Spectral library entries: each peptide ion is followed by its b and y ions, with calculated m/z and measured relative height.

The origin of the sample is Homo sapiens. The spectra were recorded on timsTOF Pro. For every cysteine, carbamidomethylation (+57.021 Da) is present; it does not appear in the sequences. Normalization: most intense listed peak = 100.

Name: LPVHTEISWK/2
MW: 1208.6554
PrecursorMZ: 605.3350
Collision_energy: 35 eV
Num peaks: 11
420.224 98 y3
533.308 60 y4
662.351 75 y5
677.362 82 b6
763.398 100 y6
790.446 72 b7
877.478 33 b8
900.457 43 y7
999.526 78 y8
1063.557 10 b9
1096.579 48 y9

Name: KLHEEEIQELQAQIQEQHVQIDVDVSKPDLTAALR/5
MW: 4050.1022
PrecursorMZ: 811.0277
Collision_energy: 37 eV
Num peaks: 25
379.245 13 b3
492.795 33 y9^2
504.261 36 b8^2
536.311 54 y10^2
568.783 95 b9^2
625.325 47 b10^2
637.330 35 b5
643.359 59 y12^2
644.409 26 y6
689.354 100 b11^2
724.873 24 b12^2
750.407 54 y14^2
766.373 27 b6
788.902 10 b13^2
856.489 17 y8
870.978 48 y16^2
879.457 31 b7
920.512 11 y17^2
1007.516 33 b8
1106.553 4 b18^2
1136.558 46 b9
1170.684 26 y11
1238.164 28 y22^2
1249.642 41 b10
1337.712 34 y24^2

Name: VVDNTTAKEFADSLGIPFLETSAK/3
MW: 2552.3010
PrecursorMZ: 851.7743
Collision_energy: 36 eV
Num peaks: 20
446.742 52 y8^2
503.284 47 y9^2
535.272 32 y5
630.309 20 b6
646.312 35 b12^2
648.356 4 y6
689.828 32 b13^2
701.346 7 b7
774.881 35 b15^2
795.425 9 y7
829.441 16 b8
831.423 46 b16^2
892.477 100 y8
958.484 4 b9
1005.562 15 y9
1062.583 11 y10
1176.589 4 b11
1178.089 41 y22^2
1262.699 19 y12
1548.754 31 b15

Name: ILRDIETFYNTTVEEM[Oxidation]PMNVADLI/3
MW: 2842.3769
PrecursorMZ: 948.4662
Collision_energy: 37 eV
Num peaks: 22
360.213 62 y3
611.388 70 b5
633.330 91 b10^2
644.361 62 y6
683.854 64 b11^2
734.378 58 b12^2
740.430 22 b6
775.402 87 y7
841.478 99 b7
872.455 71 y8
912.954 72 b15^2
986.472 92 b16^2
988.546 40 b8
1019.490 53 y9
1148.533 57 y10
1151.609 32 b9
1157.540 100 b19^2
1207.074 41 b20^2
1265.652 22 b10
1300.106 58 b22^2
1366.700 17 b11
1566.816 17 b13

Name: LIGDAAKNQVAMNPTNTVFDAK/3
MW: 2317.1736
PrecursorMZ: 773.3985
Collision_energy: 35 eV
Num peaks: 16
480.245 30 y4
496.756 51 y9^2
505.785 59 b10^2
541.298 66 b6
541.304 100 b11^2
553.777 80 y10^2
783.436 34 b8
794.404 26 y7
911.495 10 b9
992.505 20 y9
993.509 63 b19^2
1017.999 30 y19^2
1046.510 47 y20^2
1106.548 30 y10
1237.588 9 y11
1326.683 9 b13

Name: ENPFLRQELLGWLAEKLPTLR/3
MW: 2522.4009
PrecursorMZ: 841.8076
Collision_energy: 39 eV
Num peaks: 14
364.245 100 y6^2
486.303 36 y4
507.754 52 b8^2
564.296 66 b9^2
599.388 43 y5
613.866 14 y10^2
727.482 13 y6
755.461 57 y13^2
856.525 34 y7
927.562 27 y8
1014.500 26 b8
1040.646 31 y9
1127.584 36 b9
1226.726 6 y10

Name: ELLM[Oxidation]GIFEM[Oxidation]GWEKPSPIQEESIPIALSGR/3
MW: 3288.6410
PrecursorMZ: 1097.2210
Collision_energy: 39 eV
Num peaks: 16
243.134 100 b2
356.218 29 b3
432.257 45 y4
503.294 20 y5
650.349 18 y12^2
713.430 29 y7
826.515 33 y8
847.460 46 y16^2
913.547 6 y9
1042.589 54 y10
1096.505 55 b9
1097.579 74 y20^2
1171.632 8 y11
1189.058 74 b20^2
1467.722 32 y26^2
1468.649 30 b12